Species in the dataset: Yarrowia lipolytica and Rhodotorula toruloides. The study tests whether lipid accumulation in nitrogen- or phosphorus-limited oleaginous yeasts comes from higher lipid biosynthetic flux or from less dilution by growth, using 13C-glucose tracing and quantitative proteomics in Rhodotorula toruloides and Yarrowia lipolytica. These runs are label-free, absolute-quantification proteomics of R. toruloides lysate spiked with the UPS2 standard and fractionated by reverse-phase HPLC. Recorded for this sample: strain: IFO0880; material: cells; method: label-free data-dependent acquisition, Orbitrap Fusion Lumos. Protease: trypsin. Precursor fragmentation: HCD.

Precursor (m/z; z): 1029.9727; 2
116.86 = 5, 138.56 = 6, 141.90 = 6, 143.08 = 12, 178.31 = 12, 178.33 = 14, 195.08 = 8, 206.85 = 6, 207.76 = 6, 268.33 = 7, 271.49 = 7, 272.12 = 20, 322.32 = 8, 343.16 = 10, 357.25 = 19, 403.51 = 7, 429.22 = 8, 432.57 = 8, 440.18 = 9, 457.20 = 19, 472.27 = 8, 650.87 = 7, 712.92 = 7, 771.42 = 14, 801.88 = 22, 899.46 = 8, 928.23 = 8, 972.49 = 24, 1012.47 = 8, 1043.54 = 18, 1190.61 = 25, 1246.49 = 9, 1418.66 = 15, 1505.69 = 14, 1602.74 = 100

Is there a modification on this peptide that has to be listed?
Yes, the following: N-ethylmaleimide on C8.

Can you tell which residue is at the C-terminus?
Lysine [K].

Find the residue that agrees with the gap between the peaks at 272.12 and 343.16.
The gap comes to 71.04. The residue that fits is alanine (A), residue mass 71.04.

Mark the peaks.
143.08,b2
272.12,b3
343.16,b4
357.25,y3
440.18,b5-NH3
457.20,b5
472.27,y4
771.42,y7
801.88,y14(2+)
972.49,y9
1043.54,y10
1190.61,y11
1418.66,y12
1505.69,y13
1602.74,y14

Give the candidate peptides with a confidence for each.
AAEANPSC[Nethylmaleimide]FASNGLEDPIK
Conf.: 99%